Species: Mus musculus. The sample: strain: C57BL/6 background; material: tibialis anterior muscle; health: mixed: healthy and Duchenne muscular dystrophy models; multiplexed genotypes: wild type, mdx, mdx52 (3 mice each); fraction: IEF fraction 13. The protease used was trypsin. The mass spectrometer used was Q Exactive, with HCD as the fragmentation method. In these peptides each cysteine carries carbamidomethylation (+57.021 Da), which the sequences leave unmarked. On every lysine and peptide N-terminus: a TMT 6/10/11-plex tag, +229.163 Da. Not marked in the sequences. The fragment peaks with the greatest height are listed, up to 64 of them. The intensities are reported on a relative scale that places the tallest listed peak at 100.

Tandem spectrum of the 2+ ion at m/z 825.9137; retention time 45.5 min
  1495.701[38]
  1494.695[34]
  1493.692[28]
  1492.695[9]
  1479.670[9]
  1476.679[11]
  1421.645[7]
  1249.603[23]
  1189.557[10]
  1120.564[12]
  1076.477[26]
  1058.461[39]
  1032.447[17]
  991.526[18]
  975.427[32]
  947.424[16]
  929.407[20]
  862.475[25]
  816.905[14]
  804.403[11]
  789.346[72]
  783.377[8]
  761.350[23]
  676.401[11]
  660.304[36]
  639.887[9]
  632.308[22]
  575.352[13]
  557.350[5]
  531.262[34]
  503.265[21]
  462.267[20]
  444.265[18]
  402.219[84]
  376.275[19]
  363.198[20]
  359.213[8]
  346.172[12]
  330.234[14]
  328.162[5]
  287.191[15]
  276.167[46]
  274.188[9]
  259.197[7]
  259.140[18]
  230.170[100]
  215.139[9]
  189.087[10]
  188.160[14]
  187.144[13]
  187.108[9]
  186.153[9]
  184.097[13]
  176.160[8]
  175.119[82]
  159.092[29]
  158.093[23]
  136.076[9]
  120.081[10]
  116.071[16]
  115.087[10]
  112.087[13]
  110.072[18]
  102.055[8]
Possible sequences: {"GDEEEWTIVSTR": 0.99}
Monoisotopic mass: 1649.8100 Da
Mass error: +1.7 ppm
Cleavages seen: 11 of 11
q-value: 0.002
Protein: Titin (Ttn, A2ASS6)
Location: 28997-29008
Protein's organism: Mus musculus
Measured neutral mass: 1649.813 Da
Order taken from the database: none
Peak assignments:
  1495.701[38] <none>
  1494.695[34] <none>
  1493.692[28] <none>
  1492.695[9] <none>
  1479.670[9] <none>
  1476.679[11] <none>
  1421.645[7] <none>
  1249.603[23] <y10>
  1189.557[10] <b8>
  1120.564[12] <y9>
  1076.477[26] <b7>
  1058.461[39] <b7-H2O>
  1032.447[17] <none>
  991.526[18] <y8>
  975.427[32] <b6>
  947.424[16] <none>
  929.407[20] <none>
  862.475[25] <y7>
  816.905[14] <prec-H2O 2+>
  804.403[11] <none>
  789.346[72] <b5>
  783.377[8] <none>
  761.350[23] <a5>
  676.401[11] <y6>
  660.304[36] <b4>
  639.887[9] <none>
  632.308[22] <a4>
  575.352[13] <y5>
  557.350[5] <none>
  531.262[34] <b3>
  503.265[21] <a3>
  462.267[20] <y4>
  444.265[18] <none>
  402.219[84] <b2>
  376.275[19] <none>
  363.198[20] <y3>
  359.213[8] <none>
  346.172[12] <y3-NH3>
  330.234[14] <none>
  328.162[5] <none>
  287.191[15] <b1>
  276.167[46] <y2>
  274.188[9] <none>
  259.197[7] <a1>
  259.140[18] <y2-NH3>
  230.170[100] <cleaved tag>
  215.139[9] <internal TI>
  189.087[10] <internal ST>
  188.160[14] <none>
  187.144[13] <internal TI-CO>
  187.108[9] <internal VS>
  186.153[9] <none>
  184.097[13] <none>
  176.160[8] <none>
  175.119[82] <y1>
  159.092[29] <imm W>
  158.093[23] <y1-NH3>
  136.076[9] <none>
  120.081[10] <none>
  116.071[16] <none>
  115.087[10] <none>
  112.087[13] <imm R-NH3>
  110.072[18] <none>
  102.055[8] <imm E>